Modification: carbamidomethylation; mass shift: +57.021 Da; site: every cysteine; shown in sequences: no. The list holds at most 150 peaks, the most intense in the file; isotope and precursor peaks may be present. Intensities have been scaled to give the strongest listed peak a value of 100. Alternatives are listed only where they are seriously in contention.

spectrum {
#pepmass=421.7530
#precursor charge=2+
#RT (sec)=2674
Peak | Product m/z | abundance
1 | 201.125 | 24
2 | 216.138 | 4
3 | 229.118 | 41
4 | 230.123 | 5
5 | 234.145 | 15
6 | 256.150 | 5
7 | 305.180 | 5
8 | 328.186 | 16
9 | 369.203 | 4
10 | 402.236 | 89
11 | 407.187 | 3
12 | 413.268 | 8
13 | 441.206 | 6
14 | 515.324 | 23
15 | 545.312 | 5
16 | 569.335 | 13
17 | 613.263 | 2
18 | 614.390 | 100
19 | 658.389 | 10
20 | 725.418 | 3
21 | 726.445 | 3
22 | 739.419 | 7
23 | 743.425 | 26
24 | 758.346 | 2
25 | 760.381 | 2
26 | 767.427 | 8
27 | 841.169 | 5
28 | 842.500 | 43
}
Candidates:
1) VEVIPASK	0.99
Monoisotopic mass: 841.4909 Da
Backbone bonds with an ion: 6 of 7
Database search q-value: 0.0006
Precursor neutral mass: 841.491 Da
Order not fixed by the main ion series: S7-K8
Assigned peaks:
mz,ion
201.125,a_2
216.138,y_2-H2O
229.118,b_2
230.123,b_2 13C
234.145,y_2
305.180,y_3
328.186,b_3
402.236,y_4
515.324,y_5
614.390,y_6
725.418,y_7-H2O
743.425,y_7
842.500,p

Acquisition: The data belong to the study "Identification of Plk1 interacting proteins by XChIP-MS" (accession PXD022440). The analysed material came from Xenopus laevis. Experimental condition: material: chromatin immunoprecipitate from sperm nuclei replicated in egg extract; extract: formaldehyde cross-linked chromatin immunoprecipitation, in-gel tryptic digest. The digestion used trypsin. MS/MS acquired on TripleTOF 4600.